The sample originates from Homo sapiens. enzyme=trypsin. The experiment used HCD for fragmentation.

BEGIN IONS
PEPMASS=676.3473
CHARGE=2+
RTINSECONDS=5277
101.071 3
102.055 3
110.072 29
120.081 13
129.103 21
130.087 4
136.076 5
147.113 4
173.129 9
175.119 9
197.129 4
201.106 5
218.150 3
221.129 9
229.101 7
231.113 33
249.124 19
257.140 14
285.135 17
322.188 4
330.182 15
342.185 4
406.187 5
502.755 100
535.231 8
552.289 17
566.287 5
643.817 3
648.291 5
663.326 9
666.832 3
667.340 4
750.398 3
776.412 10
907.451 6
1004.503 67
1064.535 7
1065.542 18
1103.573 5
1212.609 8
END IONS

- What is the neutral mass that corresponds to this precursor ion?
  The expression (m/z − 1.00728) × 2 evaluates to 1350.680 Da.

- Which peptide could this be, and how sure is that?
  FTVPMLKEAC(cam)R (0.99)

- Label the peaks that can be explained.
  imm E at 102.055 | imm F at 120.081 | y1 at 175.119 | int(VP) at 197.129 | int(PM-CO) at 201.106 | a2 at 221.129 | int(PM) at 229.101 | b2-H2O at 231.113 | b2 at 249.124 | b3-H2O at 330.182 | int(PML) at 342.185 | y3 at 406.187 | y8(2+) at 502.755 | y4 at 535.231 | y9(2+) at 552.289 | y5 at 663.326 | prec-H2O(2+) at 667.340 | y6 at 776.412 | y7 at 907.451 | y8 at 1004.503 | y9 at 1103.573

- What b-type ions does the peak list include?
  b2.